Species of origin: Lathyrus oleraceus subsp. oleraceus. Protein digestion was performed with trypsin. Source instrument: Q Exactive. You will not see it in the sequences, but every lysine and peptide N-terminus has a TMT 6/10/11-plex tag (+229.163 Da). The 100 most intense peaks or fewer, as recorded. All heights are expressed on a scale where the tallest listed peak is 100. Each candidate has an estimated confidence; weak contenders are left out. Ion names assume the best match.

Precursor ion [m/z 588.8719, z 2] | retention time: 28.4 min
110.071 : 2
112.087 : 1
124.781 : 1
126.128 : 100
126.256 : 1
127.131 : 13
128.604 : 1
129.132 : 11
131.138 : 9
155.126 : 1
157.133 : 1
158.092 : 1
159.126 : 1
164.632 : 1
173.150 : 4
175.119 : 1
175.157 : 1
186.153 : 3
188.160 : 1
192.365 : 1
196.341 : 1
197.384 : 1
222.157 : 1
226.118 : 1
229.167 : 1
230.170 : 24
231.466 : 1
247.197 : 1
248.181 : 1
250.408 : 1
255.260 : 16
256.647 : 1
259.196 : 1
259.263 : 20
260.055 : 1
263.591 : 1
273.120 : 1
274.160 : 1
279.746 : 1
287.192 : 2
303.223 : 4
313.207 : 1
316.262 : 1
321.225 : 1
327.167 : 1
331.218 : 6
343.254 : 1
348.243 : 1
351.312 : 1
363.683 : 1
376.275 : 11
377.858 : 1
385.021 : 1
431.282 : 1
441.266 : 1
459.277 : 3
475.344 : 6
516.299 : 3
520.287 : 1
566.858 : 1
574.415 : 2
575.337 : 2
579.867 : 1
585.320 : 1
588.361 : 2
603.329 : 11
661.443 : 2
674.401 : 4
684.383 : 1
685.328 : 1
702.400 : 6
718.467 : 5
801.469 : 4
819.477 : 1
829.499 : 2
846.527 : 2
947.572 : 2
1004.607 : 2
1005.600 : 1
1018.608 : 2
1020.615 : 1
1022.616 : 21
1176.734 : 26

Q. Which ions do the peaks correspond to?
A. 376.275 -> y(1), 475.344 -> y(2), 574.415 -> y(3), 661.443 -> y(4), 718.467 -> y(5), 846.527 -> y(6), 331.218 -> b(1), 459.277 -> b(2), 516.299 -> b(3), 603.329 -> b(4), 702.400 -> b(5), 801.469 -> b(6), 829.499 -> y(6)-17, 441.266 -> b(2)-18, 585.320 -> b(4)-18, 684.383 -> b(5)-18, 303.223 -> a(1), 431.282 -> a(2), 575.337 -> a(4), 674.401 -> a(5), 579.867 -> prec-18^2+, 1176.734 -> prec, 273.120 -> internal QGS, 230.170 -> cleaved tag, 126.128 -> tag reporter, 127.131 -> tag reporter, 129.132 -> tag reporter, 131.138 -> tag reporter

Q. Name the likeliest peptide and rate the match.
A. TQGSVVK, probability 99%

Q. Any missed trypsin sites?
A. Missed cleavages: none.

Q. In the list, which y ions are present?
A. y1, y2, y3, y4, y5 and y6.